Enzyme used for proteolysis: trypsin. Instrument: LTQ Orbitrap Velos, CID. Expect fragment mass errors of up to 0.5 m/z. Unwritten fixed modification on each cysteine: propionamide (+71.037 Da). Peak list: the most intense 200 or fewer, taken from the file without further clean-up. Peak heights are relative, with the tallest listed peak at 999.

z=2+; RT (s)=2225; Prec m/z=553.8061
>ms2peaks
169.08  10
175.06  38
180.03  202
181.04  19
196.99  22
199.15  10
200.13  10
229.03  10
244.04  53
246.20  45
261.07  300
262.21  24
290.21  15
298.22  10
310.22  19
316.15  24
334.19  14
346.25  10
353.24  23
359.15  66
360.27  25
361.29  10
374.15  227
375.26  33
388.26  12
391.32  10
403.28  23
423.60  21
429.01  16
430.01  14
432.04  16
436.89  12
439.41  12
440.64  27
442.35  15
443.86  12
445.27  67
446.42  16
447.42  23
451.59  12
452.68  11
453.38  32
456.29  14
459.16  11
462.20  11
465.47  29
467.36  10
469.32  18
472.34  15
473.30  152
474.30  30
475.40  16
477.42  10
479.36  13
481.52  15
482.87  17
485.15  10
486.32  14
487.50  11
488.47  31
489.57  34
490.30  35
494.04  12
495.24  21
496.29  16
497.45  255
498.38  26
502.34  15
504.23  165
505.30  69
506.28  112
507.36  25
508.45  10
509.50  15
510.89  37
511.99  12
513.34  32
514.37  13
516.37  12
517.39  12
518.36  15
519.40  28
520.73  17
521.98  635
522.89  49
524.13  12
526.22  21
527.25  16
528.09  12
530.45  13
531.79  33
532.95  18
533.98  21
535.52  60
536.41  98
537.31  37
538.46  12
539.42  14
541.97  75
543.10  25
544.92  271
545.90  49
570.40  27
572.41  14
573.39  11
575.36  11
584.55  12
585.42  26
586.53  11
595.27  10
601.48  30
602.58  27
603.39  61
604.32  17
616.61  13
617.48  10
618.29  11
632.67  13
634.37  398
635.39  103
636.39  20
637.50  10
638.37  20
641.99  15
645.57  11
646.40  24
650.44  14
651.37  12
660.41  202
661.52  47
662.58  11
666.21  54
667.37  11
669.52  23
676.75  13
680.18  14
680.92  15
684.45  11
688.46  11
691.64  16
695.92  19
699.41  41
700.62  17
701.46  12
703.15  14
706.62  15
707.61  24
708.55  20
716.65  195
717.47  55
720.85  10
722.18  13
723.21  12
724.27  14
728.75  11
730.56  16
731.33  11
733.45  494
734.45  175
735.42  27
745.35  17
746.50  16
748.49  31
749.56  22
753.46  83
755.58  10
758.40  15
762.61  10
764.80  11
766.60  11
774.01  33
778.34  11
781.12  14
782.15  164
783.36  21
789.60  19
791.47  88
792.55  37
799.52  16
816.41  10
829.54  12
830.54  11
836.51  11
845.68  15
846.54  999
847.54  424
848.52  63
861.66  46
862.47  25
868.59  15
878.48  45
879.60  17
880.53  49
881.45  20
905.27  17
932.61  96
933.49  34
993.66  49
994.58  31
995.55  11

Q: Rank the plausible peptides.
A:
- IM[Oxidation]IVQM[Oxidation]LAR [very high, 99%]

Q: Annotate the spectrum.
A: 175.06 [y1]; 246.20 [y2]; 261.07 [b2]; 374.15 [b3]; 375.26 [b3 isotope]; 473.30 [b4]; 474.30 [b4 isotope]; 497.45 [y8 2+]; 506.28 [y4]; 507.36 [y4 isotope]; 544.92 [p-H2O 2+]; 601.48 [b5]; 634.37 [y5]; 635.39 [y5 isotope]; 733.45 [y6]; 734.45 [y6 isotope]; 748.49 [b6]; 846.54 [y7]; 847.54 [y7 isotope]; 932.61 [b8]; 933.49 [b8 isotope]

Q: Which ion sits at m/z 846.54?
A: m/z 846.54: y7, the last 7 residues (IVQMLAR), charge 1+.

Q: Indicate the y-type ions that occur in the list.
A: y1, y2, y4, y5, y6, y7 and y8.

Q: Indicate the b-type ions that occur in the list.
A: b2, b3, b4, b5, b6 and b8.

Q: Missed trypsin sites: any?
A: The peptide contains none.